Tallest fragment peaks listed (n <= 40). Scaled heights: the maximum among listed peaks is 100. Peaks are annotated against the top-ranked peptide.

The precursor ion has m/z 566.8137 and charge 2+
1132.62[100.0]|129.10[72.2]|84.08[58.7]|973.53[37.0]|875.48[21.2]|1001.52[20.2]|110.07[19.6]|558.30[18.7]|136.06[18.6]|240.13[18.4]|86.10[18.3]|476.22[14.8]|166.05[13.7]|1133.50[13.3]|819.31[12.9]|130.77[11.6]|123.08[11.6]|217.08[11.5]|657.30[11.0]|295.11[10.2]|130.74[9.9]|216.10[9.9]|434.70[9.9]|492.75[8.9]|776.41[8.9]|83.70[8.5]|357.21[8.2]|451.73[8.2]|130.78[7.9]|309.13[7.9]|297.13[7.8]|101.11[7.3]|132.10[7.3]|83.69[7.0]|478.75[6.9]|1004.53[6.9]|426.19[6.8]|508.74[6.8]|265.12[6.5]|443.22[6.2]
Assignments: 84.08: K-17 immonium, 86.10: L/I immonium, 101.11: a1, 132.10: y1, 240.13: b2-18, 357.21: b3, 443.22: b8-17^2+, 451.73: b8^2+, 492.75: b9-17^2+, 558.30: parent-17^2+, 776.41: y7, 875.48: y8, 973.53: a9, 1001.52: b9, 1004.53: y9, 1132.62: parent
Ranking: {"KEVDSKSQVI": "99%"}
Modifications: none
Theoretical neutral mass: 1131.6136 Da
Share of listed intensity explained: 53%
Cleavages seen: 5 of 9
Protein match: Phosphofurin acidic cluster sorting protein 1 (PACS1, Q6VY07)
Position in protein: 898-907
Organism: Homo sapiens
Precursor neutral mass: 1131.613 Da
Stretches of unproven order: D4-Q8

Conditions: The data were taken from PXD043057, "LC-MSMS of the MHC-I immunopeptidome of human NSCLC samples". Source species: Homo sapiens. Proteogenomic study of the MHC class I immunopeptidome of primary non-small cell lung cancer tumors, using sample-specific RNA-seq databases to identify MHC I-associated peptides and classify them as mutated or unmutated tumor antigens. All runs are tumor samples from individual patients, some injected twice, with no treatment or control groups. Proteolytic digestion was not part of the sample preparation. The mass spectrometer was orbitrap.